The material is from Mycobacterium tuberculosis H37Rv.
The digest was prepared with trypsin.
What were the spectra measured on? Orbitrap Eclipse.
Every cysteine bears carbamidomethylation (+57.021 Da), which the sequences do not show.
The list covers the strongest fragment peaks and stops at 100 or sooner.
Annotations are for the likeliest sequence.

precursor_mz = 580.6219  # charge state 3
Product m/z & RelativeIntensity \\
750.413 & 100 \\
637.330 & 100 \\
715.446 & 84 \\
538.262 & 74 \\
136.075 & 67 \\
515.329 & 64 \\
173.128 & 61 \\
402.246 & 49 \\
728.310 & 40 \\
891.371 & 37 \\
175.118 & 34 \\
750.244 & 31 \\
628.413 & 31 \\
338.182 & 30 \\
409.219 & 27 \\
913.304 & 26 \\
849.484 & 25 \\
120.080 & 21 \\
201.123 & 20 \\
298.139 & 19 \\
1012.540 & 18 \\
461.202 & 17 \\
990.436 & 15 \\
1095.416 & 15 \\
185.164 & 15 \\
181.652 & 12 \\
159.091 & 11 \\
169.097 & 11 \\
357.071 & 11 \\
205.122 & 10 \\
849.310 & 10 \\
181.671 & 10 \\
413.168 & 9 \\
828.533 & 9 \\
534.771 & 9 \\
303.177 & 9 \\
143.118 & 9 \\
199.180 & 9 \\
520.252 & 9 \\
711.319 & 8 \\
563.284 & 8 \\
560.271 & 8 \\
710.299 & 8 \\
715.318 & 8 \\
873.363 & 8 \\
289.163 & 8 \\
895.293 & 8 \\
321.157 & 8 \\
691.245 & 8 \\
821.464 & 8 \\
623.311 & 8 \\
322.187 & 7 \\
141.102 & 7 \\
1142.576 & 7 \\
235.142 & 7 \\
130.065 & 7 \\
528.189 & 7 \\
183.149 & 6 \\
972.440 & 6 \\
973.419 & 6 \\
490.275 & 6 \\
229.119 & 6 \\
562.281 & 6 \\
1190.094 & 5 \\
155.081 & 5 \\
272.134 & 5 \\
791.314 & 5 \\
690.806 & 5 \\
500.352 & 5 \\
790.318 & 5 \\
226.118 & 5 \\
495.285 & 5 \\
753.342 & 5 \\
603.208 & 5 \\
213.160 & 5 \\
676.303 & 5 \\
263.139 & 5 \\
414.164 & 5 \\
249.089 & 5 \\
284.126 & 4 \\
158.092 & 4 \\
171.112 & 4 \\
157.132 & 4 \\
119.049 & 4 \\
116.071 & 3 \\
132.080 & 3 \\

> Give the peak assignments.
175.12 -> y1; 322.19 -> y2; 409.22 -> y3; 538.26 -> y4; 637.33 -> y5; 750.41 -> y6; 849.48 -> y7; 1012.54 -> y8; 201.12 -> b2; 728.31 -> b7; 891.37 -> b8; 990.44 -> b9; 158.09 -> y1-NH3; 520.25 -> y4-H2O; 298.14 -> b3-H2O; 413.17 -> b4-H2O; 710.30 -> b7-H2O; 873.36 -> b8-H2O; 173.13 -> a2; 141.10 -> int. PA-CO; 169.10 -> int. PA; 185.16 -> int. VL-CO; 213.16 -> int. VL; 229.12 -> int. LD; 235.14 -> int. YV-CO; 263.14 -> int. YV; 461.20 -> int. PAEY; 560.27 -> int. PAEYV; 120.08 -> immonium F; 136.08 -> immonium Y

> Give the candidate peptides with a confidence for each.
  SLDDPAEYVLVESFR 99%
Probable second peptide in the scan: M(ox)PCTEDYLSLILNR, 3+, precursor 580.95. Ions: 289.16 -> y2; 402.25 -> y3; 515.33 -> y4; 628.41 -> y5; 715.45 -> y6; 750.24 -> b6; 828.53 -> y7; 913.30 -> b7